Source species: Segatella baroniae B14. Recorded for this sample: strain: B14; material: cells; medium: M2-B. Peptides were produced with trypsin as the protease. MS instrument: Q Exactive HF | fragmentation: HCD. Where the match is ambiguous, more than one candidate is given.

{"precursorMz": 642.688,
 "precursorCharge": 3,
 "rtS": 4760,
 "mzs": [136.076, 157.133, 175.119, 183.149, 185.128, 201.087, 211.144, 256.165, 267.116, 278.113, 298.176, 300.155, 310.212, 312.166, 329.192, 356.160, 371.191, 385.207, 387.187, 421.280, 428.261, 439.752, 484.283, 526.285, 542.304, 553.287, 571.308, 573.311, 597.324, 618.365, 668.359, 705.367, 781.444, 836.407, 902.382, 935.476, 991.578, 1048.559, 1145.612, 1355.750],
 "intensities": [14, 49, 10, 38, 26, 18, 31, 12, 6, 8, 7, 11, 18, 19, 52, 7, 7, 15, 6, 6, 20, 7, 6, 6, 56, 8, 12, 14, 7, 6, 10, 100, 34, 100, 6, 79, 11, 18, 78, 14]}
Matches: {"AIAEVSPLPIVMYNVPGR": "secure"}
Share of listed intensity explained: 93%
Cleavages seen: 14 of 17
What each peak is: 136.076 immonium Y, 157.133 a2, 175.119 y1, 183.149 int(PL-CO), 185.128 b2, 201.087 int(AE), 211.144 int(PL), 256.165 b3, 278.113 int(YN), 298.176 int(SPL), 300.155 int(AEV), 310.212 int(PIV), 312.166 y3-NH3, 329.192 y3, 385.207 b4, 387.187 int(AEVS), 421.280 int(PLPI), 428.261 y4, 542.304 y5, 571.308 b6, 573.311 y10^2, 668.359 b7, 705.367 y6, 781.444 b8, 836.407 y7, 935.476 y8, 991.578 b10, 1048.559 y9, 1145.612 y10, 1355.750 y12